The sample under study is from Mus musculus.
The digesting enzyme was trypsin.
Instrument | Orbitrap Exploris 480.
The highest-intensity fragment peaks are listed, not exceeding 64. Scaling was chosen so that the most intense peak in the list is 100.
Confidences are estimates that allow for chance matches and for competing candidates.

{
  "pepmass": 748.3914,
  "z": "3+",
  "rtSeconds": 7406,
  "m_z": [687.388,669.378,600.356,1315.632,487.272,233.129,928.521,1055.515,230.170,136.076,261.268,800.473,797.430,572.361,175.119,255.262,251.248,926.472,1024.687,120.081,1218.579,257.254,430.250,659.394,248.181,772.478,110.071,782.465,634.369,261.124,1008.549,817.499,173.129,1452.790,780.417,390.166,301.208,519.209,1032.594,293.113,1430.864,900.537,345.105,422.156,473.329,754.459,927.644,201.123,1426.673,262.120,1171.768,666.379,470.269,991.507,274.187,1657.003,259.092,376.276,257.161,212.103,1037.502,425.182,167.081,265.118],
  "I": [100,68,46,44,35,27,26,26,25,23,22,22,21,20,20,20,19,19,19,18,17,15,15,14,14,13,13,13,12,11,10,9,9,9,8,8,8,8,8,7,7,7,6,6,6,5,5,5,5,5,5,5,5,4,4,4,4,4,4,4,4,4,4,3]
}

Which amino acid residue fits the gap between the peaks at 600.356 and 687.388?
The spacing of 87.032 matches serine (S), whose residue mass is 87.032.

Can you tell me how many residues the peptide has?
Number of residues: 17.

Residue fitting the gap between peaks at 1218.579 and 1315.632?
Measured gap 97.053 versus residue mass 97.053: a match to proline (P).

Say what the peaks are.
175.119 is y1 +R, 274.187 is y2 +V, 634.369 is y5 +FNV, 797.430 is y6 +Y, 926.472 is y7 +E, 1055.515 is y8 +E, 1218.579 is y9 +Y, 1315.632 is y10 +P, 301.208 is b1 +[+229.1629]-A, 430.250 is b2 +E, 487.272 is b3 +G, 600.356 is b4 +L, 687.388 is b5 +S, 800.473 is b6 +L, 257.161 is y2-NH3, 470.269 is y4-NH3, 1037.502 is y8-H2O, 1426.673 is y11-NH3, 669.378 is b5-H2O, 782.465 is b6-H2O, 1008.549 is b8-NH3, 572.361 is a4, 659.394 is a5, 772.478 is a6, 173.129 is int LS-CO, 201.123 is int LS, 233.129 is int PY-CO, 259.092 is int EE, 261.124 is int PY, 262.120 is int FN, 265.118 is int YE-CO, 293.113 is int YE, 390.166 is int PYE, 422.156 is int YEE, 425.182 is int YFN, 519.209 is int PYEE, 120.081 is F immonium, 136.076 is Y immonium, 230.170 is intact tag

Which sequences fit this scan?
[+229.1629]-AEGLSLQPYEEYFNVVR
Probability correct: 0.99
Lower-ranked matches: none found